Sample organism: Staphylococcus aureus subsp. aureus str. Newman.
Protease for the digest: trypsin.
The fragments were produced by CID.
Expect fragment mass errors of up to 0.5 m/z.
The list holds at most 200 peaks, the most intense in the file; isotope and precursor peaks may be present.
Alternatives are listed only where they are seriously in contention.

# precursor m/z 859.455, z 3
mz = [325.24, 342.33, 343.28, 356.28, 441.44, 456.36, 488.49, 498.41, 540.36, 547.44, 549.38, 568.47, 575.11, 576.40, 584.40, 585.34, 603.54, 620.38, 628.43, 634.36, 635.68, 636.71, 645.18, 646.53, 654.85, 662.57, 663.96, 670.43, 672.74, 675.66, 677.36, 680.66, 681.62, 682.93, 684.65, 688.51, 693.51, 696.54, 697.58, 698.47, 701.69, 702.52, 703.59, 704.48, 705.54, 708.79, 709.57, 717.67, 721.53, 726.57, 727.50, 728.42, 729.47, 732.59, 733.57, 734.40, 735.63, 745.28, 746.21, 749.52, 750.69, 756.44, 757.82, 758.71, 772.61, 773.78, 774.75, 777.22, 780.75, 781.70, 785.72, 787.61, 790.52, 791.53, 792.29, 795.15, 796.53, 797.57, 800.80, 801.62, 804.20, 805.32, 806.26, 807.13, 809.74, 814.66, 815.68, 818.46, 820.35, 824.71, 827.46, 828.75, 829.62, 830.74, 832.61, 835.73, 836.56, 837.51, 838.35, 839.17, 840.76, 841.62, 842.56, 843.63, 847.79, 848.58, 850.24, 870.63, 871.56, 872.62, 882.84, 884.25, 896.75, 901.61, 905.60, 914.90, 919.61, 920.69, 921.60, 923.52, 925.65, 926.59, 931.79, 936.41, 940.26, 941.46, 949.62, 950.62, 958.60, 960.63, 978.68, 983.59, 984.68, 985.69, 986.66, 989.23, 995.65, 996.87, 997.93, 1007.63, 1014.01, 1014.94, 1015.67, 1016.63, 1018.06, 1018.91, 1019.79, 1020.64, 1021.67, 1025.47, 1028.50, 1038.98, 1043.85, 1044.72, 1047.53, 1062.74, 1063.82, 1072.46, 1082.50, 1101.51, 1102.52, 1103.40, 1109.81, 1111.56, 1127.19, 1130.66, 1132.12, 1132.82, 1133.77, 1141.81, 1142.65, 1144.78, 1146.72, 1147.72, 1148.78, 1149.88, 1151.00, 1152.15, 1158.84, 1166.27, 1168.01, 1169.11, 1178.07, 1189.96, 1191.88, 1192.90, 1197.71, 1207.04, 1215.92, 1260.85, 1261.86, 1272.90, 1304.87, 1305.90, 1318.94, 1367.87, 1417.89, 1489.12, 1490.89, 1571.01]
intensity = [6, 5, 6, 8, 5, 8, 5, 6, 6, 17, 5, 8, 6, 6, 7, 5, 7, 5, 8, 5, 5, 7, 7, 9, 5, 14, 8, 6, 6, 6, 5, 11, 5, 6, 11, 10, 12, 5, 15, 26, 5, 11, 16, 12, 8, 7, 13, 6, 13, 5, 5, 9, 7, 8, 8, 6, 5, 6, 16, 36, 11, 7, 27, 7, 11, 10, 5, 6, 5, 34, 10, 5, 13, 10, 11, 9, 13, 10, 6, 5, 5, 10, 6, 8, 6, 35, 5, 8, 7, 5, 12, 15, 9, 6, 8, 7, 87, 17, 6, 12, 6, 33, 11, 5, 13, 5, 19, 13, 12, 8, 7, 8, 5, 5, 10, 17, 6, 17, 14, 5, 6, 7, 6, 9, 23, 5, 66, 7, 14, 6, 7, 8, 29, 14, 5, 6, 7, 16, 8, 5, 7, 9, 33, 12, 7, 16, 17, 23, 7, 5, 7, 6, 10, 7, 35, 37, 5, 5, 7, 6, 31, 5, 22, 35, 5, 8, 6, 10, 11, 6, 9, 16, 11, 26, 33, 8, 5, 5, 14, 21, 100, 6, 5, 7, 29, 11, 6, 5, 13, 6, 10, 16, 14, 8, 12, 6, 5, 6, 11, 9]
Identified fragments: 1168.01 y21²⁺; 836.56 y8; 949.62 y9; 1062.74 y10; 749.52 y7; 1047.53 y19²⁺; 814.66 b14²⁺; 1111.56 y20²⁺; 781.70 y14²⁺; 1015.67 b9 or b18²⁺; 1191.88 y11; 698.47 b6; 940.26 y17²⁺; 1109.81 b20²⁺; 1166.27 b21²⁺; 837.51 y8 iso1; 914.90 b16²⁺; 547.44 y5; 1272.90 b11; 996.87 y18²⁺; 1144.78 b10; 662.57 y6; 1304.87 y12; 1215.92 b22²⁺; 693.51 b12²⁺; 839.17 y15²⁺; 684.65 b12-H2O²⁺; 750.69 y7 iso1; 1192.90 y11 iso1; 785.72 b7; 905.60 b16-H2O²⁺; 356.28 b3; 568.47 b5-NH3; 1305.90 y12 iso1; 950.62 y9 iso1; 1063.82 y10 iso1
Candidate: NKLQTLSDDEKLELLSSDGMLVK (prob. 0.99)
Modifications: none; Elemental formula: C110H190N28O40S; Monoisotopic mass: 2575.3415 Da; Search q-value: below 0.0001; Organism: Staphylococcus aureus; Measured neutral mass: 2575.343 Da; Order not fixed by the main ion series: N1-K2, G19-M20